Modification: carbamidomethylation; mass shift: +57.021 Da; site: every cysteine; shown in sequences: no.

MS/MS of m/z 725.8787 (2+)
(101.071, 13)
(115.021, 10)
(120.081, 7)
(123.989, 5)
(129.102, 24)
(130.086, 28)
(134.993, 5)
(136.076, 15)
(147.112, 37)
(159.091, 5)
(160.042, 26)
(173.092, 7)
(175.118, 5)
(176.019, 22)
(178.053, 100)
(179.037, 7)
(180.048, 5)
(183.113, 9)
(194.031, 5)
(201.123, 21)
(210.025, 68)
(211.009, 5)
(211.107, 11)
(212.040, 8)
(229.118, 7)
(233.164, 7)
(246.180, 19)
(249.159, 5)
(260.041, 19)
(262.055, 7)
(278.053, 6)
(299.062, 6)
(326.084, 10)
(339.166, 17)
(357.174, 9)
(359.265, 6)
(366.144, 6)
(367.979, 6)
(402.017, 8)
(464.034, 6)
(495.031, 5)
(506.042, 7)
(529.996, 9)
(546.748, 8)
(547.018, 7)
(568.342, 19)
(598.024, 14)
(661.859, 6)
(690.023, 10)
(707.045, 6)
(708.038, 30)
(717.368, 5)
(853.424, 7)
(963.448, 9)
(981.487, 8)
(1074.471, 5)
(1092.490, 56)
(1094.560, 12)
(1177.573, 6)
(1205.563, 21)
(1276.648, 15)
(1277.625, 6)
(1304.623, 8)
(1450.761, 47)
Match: EVQLQQSGAELVK with a sodium ion in place of a proton (+21.982 Da) (unlocalised)
Posterior probability: 90%
Peak annotations:
y(1): 147.112
y(2): 246.180
y(3): 359.265
y(8): 853.424
y(9): 981.487
y(10): 1094.560
b(2): 229.118
b(3): 357.174
b(10): 1092.490
b(11): 1205.563
b(12): 1304.623
y(1)-18: 129.102
y(1)-17: 130.086
b(2)-18: 211.107
b(3)-18: 339.166
b(10)-18: 1074.471
a(2): 201.123
a(11): 1177.573
a(12): 1276.648
p-17^2: 717.368
Q immonium: 101.071

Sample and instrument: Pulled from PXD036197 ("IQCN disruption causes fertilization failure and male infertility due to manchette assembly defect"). Sample organism: Mus musculus. The study examines how loss of the IQ-motif protein IQCN causes sperm head defects and fertilization failure. Calmodulin was immunoprecipitated from testes of wild-type and Iqcn knockout mice (two per group) and co-precipitated proteins were quantified label-free by LC-MS to find calmodulin-binding proteins altered by IQCN loss. Recorded for this sample: strain: C57BL/6J; material: testis; time: 8 weeks of age; extract: calmodulin immunoprecipitation eluate. The digest was prepared with trypsin. Measured on Q Exactive HF. These are deconvoluted peaks, so an ion of higher charge, the precursor included, can appear at its 1+ m/z.